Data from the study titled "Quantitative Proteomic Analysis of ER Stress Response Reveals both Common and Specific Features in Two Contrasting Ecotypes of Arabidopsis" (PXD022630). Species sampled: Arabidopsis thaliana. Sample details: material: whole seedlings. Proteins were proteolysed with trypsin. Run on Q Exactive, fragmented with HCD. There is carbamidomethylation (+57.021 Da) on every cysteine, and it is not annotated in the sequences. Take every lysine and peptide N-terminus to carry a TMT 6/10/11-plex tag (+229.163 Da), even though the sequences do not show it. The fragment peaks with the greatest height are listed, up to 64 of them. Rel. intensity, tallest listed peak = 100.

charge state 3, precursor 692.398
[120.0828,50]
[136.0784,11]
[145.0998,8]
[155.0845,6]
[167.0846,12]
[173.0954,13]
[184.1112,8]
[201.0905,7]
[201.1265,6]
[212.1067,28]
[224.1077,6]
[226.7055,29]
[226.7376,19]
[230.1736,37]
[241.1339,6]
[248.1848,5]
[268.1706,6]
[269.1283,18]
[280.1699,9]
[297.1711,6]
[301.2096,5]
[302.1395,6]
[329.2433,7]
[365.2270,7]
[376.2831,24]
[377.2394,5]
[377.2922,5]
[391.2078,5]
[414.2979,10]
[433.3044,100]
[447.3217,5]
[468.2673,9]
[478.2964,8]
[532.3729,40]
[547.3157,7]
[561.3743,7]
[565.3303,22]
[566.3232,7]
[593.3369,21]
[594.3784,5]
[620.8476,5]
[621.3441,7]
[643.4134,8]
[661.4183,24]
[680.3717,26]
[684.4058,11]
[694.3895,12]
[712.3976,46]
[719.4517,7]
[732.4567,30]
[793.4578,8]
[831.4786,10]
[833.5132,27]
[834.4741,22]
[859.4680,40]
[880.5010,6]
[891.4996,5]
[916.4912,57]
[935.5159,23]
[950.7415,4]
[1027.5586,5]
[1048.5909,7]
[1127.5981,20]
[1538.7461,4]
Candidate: AIFTGDTLFSLSCGK, probability 99%
Mods: only the fixed ones; Elemental formula: C88[13C]8H153N19[15N]2O27S; Calculated monoisotopic mass: 2074.1175 Da; Bonds covered: 13 of 14; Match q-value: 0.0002; Neutral mass: 2074.172 Da; Residues the ladder does not order: T4-G5
Ion assignments:
[120.0828,50] immonium F
[136.0784,11] ?
[145.0998,8] ?
[155.0845,6] ?
[167.0846,12] ?
[173.0954,13] ?
[184.1112,8] ?
[201.0905,7] ?
[201.1265,6] ?
[212.1067,28] ?
[224.1077,6] ?
[226.7055,29] ?
[226.7376,19] ?
[230.1736,37] cleaved tag
[241.1339,6] ?
[248.1848,5] ?
[268.1706,6] ?
[269.1283,18] ?
[280.1699,9] ?
[297.1711,6] y3++
[301.2096,5] b1
[302.1395,6] ?
[329.2433,7] ?
[365.2270,7] ?
[376.2831,24] y1
[377.2394,5] ?
[377.2922,5] y1 13C
[391.2078,5] ?
[414.2979,10] b2
[433.3044,100] y2
[447.3217,5] ?
[468.2673,9] ?
[478.2964,8] ?
[532.3729,40] ?
[547.3157,7] ?
[561.3743,7] b3
[565.3303,22] ?
[566.3232,7] ?
[593.3369,21] y3
[594.3784,5] ?
[620.8476,5] ?
[621.3441,7] y9++
[643.4134,8] ?
[661.4183,24] ?
[680.3717,26] y4
[684.4058,11] ?
[694.3895,12] ?
[712.3976,46] ?
[719.4517,7] b5
[732.4567,30] ?
[793.4578,8] y5
[831.4786,10] ?
[833.5132,27] ?
[834.4741,22] b6
[859.4680,40] ?
[880.5010,6] y6
[891.4996,5] ?
[916.4912,57] ?
[935.5159,23] b7
[950.7415,4] ?
[1027.5586,5] y7
[1048.5909,7] b8
[1127.5981,20] ?
[1538.7461,4] ?